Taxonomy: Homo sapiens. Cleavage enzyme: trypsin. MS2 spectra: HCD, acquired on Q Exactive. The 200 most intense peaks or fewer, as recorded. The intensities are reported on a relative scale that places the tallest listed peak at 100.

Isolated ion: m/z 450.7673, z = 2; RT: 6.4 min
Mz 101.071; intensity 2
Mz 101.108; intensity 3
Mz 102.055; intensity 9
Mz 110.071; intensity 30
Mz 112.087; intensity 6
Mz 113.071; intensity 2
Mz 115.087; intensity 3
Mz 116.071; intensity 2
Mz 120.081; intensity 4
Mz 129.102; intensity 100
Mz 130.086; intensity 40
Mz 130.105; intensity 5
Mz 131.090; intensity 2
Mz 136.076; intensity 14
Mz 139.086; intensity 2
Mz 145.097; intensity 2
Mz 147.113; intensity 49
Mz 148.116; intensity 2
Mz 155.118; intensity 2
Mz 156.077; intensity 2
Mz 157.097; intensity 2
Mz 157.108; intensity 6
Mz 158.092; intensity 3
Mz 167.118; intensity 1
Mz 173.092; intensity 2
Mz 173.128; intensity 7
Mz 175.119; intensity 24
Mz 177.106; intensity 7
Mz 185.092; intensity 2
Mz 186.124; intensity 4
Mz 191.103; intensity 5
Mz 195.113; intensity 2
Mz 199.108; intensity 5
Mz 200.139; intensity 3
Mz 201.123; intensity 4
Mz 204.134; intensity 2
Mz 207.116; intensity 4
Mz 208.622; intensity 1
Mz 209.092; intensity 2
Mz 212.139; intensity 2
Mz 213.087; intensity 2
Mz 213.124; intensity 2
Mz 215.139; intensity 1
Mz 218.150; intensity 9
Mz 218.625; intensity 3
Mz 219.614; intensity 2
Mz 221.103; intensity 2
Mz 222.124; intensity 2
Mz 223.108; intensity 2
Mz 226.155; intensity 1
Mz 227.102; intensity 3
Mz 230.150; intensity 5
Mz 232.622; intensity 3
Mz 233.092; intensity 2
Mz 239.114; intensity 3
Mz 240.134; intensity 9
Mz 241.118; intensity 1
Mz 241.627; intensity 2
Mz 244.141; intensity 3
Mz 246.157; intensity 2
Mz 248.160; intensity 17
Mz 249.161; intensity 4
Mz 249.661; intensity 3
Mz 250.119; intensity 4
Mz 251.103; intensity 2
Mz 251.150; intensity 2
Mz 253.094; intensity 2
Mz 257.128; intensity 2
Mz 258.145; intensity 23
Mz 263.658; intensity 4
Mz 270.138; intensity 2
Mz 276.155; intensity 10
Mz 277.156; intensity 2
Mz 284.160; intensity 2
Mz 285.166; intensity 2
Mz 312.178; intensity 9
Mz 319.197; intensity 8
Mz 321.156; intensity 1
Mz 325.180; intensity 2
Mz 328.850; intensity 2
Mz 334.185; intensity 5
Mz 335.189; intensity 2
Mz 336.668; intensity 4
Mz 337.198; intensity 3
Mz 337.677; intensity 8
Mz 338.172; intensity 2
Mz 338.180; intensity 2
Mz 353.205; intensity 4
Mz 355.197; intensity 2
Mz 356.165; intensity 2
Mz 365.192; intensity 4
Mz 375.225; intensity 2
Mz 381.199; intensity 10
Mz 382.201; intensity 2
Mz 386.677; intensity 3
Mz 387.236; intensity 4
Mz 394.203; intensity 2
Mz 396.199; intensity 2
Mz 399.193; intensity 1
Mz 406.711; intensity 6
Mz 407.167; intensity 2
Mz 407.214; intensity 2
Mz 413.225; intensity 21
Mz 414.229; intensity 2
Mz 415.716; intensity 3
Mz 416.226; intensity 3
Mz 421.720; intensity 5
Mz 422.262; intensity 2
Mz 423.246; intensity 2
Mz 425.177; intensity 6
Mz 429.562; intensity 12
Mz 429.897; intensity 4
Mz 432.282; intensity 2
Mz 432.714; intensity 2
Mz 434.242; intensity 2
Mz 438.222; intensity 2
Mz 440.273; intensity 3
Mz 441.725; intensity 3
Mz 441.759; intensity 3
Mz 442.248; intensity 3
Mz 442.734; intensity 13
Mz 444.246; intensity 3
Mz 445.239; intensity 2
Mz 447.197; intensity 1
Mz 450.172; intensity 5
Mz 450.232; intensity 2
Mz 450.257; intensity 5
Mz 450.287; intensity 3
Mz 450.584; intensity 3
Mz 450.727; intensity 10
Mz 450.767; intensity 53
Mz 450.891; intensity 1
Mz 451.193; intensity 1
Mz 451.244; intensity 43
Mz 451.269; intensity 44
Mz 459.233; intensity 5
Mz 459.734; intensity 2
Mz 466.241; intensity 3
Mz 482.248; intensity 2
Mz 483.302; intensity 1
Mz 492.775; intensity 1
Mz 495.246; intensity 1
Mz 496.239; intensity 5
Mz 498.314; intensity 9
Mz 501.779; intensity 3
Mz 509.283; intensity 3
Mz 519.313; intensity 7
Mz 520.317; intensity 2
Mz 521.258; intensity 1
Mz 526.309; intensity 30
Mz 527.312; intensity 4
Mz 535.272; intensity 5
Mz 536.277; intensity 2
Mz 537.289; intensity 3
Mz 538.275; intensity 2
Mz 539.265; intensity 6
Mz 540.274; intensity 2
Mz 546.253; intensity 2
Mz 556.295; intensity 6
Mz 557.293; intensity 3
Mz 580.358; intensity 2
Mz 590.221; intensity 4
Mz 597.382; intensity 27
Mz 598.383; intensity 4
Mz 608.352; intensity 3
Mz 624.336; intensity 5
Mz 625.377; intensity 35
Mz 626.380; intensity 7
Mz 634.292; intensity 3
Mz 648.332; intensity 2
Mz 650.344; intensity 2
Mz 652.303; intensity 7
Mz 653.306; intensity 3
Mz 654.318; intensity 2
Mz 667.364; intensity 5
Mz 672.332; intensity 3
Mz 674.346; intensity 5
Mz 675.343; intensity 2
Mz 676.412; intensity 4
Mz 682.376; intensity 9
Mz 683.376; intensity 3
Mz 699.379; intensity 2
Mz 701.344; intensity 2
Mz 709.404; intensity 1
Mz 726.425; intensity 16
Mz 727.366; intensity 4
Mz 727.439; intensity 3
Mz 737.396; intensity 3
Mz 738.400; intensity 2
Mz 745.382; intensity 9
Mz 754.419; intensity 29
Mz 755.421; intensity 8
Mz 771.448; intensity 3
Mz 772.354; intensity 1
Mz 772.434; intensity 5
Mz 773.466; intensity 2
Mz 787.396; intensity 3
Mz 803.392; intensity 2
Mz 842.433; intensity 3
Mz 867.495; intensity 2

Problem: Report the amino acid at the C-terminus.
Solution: Lysine, i.e. K.

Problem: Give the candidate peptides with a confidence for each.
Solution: {"RQQLVEK": "probable"}

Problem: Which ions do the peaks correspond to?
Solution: {"101.07": "Imm-Q", "101.11": "Imm-K", "102.06": "Imm-E", "112.09": "Imm-R-NH3", "129.10": "y(1)-H2O", "130.09": "y(1)-NH3", "130.11": "y(1)-H2O iso1", "131.09": "y(1)-NH3 iso1", "147.11": "y(1)", "148.12": "y(1) iso1", "258.15": "y(2)-H2O", "263.66": "b(4)^2", "276.16": "y(2)", "277.16": "y(2) iso1", "285.17": "b(2)", "375.23": "y(3)", "396.20": "b(3)-NH3", "413.23": "b(3)", "414.23": "b(3) iso1", "441.76": "prec-H2O^2", "450.77": "prec^2", "498.31": "a(4)", "509.28": "b(4)-NH3", "526.31": "b(4)", "527.31": "b(4) iso1", "597.38": "a(5)", "598.38": "a(5) iso1", "608.35": "b(5)-NH3", "625.38": "b(5)", "626.38": "b(5) iso1", "726.43": "a(6)", "737.40": "b(6)-NH3", "738.40": "b(6)-NH3 iso1", "754.42": "b(6)", "755.42": "b(6) iso1"}

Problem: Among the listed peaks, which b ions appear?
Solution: b2, b3, b4, b5 and b6.

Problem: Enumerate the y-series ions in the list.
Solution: y1, y2 and y3.